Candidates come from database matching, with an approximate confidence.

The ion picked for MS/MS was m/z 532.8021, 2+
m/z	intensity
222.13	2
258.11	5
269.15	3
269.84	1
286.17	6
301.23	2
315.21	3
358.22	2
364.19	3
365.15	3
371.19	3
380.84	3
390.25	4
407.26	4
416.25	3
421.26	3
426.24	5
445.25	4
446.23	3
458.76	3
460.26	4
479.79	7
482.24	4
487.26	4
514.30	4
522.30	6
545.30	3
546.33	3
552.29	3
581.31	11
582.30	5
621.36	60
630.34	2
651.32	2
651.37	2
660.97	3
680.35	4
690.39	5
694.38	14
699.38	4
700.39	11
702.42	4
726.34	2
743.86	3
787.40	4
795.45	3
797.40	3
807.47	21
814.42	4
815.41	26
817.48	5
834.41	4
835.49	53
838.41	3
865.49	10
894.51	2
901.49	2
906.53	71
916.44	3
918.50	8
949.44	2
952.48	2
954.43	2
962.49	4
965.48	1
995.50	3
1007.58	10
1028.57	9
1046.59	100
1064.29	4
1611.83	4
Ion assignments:
y3+	407.26
y4+	522.30
y5+	621.36
y6+	835.49
y7+	906.53
y8+	1007.58
b8+	918.50
y6-H2O+	817.48
b7-H2O+	787.40
Peptide matches:
  GTAK[+86.0368]VDFLK, 0.90
Modifications: hydroxyisobutyrylation on K4 | Formula: C49H81N11O15 | Calculated mass: 1063.5914 Da | Precursor mass error: -1.6 ppm | Explained intensity: 37% | Backbone bonds with an ion: 7 of 8 | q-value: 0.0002 | From protein: Leucine--tRNA ligase, cytoplasmic (Lars1, Q8BMJ2) | Species: Mus musculus | Precursor neutral mass: 1063.590 Da

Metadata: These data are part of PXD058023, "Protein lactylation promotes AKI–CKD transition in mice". The biological source of the sample is Mus musculus. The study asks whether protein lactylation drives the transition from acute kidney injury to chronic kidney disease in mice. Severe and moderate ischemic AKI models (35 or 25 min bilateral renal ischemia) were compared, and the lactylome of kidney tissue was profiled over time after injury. The sample: material: kidney. Peptides were produced with trypsin as the protease. Spectra from timsTOF Pro. Multiply charged fragments may be listed at their singly charged m/z, since the data were charge-deconvoluted.